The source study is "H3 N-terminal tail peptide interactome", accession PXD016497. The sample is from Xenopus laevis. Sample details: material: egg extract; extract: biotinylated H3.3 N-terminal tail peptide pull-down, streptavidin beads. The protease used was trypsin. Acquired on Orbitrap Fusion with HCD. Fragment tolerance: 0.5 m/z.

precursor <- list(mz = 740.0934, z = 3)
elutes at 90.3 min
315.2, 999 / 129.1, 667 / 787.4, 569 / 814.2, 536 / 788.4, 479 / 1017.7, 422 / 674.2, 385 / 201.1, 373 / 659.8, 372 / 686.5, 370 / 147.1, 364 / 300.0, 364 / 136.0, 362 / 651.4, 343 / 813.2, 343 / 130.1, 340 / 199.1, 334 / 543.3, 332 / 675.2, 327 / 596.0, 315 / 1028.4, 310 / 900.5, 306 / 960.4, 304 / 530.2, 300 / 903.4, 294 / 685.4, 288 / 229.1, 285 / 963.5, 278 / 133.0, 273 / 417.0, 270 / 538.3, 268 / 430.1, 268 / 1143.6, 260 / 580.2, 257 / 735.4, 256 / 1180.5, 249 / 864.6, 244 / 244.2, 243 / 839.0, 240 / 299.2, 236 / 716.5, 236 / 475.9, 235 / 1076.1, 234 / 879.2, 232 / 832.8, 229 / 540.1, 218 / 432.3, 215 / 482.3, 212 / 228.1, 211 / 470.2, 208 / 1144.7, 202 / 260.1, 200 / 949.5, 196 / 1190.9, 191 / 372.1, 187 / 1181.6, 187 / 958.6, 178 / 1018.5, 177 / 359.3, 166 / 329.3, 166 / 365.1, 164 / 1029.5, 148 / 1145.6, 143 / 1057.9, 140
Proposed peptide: KVHQIKDLLDQILMLDPAK
Reliability: possible
Alternative assignments: KVHQLKDLLDQILMLDPAK, possible
Fragment ions (best match): {"y1-H2O": 129.1, "y1": 147.1, "y2-NH3": 201.1, "b2": 228.1, "y3": 315.2, "b3": 365.1, "y4": 430.1, "b8++": 482.3, "b9++ or y14+++": 538.3, "y5": 543.3, "b10++": 596.0, "b11++": 659.8, "y6": 674.2, "y12++": 685.4, "b12++ or b6-H2O": 716.5, "y7": 787.4, "b14++": 839.0, "y8": 900.5, "y9": 1028.4, "y9 isotope": 1029.5, "y10": 1143.6, "y10 isotope": 1144.7}